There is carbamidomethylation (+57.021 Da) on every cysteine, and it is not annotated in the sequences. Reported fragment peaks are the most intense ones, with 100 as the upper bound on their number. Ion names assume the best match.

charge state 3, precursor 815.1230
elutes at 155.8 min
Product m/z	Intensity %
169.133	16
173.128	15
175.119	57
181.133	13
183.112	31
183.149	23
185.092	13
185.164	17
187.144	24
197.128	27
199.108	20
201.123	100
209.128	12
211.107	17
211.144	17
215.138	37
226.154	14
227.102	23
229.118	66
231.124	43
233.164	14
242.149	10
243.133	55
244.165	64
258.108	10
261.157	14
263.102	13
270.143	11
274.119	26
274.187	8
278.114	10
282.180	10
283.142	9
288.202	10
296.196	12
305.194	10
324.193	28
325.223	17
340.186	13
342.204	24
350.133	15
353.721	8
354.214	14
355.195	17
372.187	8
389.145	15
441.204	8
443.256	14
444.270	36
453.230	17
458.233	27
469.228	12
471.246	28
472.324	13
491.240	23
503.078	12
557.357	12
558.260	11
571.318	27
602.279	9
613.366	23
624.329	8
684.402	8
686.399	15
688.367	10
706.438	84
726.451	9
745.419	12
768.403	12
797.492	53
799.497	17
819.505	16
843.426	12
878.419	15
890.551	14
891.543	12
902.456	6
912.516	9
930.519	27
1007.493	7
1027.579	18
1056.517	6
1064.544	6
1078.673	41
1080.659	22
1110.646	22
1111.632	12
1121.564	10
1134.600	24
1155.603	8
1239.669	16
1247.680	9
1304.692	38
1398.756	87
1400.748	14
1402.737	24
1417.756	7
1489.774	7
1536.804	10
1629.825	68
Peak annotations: [(244.165, "y(2) +PK"), (443.256, "y(4) +AQ"), (613.366, "y(6) +GI"), (726.451, "y(7) +L"), (797.492, "y(8) +A"), (912.516, "y(9) +D"), (1398.756, "y(13)"), (768.403, "y(14)^2 +H"), (930.519, "y(17)^2 +PVK"), (229.118, "b(2) +EV"), (342.204, "b(3) +I"), (471.246, "b(4) +E"), (226.154, "y(2)-H2O"), (354.214, "y(3)-H2O"), (355.195, "y(3)-NH3"), (211.107, "b(2)-H2O"), (324.193, "b(3)-H2O"), (453.230, "b(4)-H2O"), (1027.579, "b(9)-H2O"), (1629.825, "b(14)-NH3"), (201.123, "a(2)"), (242.149, "int. ALG"), (325.223, "int. PVK"), (340.186, "int. ELP"), (602.279, "int. PELFD")]
Possible sequences:
#1 EVIELPVKHPELFDALGIAQPK | 99%
PTMs: none; Chemical formula: C114H183N27O32; Calculated mass: 2442.3522 Da; Share of listed intensity explained: 36%; Cleavages seen: 12 of 21; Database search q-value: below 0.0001; Source protein: 26S proteasome regulatory subunit 8 (A0A3Q0KKA3); Species: Schistosoma mansoni
Likely also present: SWDCPAILILPEGR, charge 2, m/z 813.92; its peaks: y(1) 175.119, b(2) 274.119, b(3) 389.145, y(4) 458.233, y(5) 571.318, y(6) 684.402, b(9) 1056.517

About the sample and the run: Sample source (organism): Schistosoma mansoni. The sample: material: male posterior third (back end); time: adult, 45 days after mouse infection; sex: male. The digest was prepared with trypsin.